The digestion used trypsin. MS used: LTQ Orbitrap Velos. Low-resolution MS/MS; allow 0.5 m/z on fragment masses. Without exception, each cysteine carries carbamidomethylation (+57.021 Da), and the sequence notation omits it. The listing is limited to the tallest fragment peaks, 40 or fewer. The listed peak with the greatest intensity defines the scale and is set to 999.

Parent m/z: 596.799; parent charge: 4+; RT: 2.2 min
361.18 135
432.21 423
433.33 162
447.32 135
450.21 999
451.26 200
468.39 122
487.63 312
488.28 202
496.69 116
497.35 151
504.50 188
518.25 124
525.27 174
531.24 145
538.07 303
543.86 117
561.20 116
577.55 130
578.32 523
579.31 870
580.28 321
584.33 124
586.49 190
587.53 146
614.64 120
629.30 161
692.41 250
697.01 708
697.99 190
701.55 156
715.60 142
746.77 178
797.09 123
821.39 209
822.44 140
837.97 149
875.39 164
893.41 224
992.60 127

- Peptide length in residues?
  It contains 22 residues.

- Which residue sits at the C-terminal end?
  K (lysine).

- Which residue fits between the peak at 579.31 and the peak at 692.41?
  A residue mass of 113.08, that of leucine or isoleucine (L/I), matches the observed gap of 113.10.

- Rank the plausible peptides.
  1. LAEGEEYTVGQSISVELFADVK, probability 99%

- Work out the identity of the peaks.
  361.18: y3 | 432.21: y4 | 433.33: y4 isotope | 504.50: y9^2 | 579.31: y5 | 580.28: y5 isotope | 629.30: b6 | 692.41: y6 | 697.01: y13^2 | 797.09: y15^2 | 821.39: y7 | 822.44: y7 isotope | 837.97: b16-18^2 | 875.39: b8-18 | 893.41: b8 | 992.60: b9

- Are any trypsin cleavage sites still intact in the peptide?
  None present.

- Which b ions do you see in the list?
  b6, b8 and b9.

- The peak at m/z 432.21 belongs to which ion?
  For m/z 432.21, the assignment is y4: the last 4 residues (ADVK), charge 1+.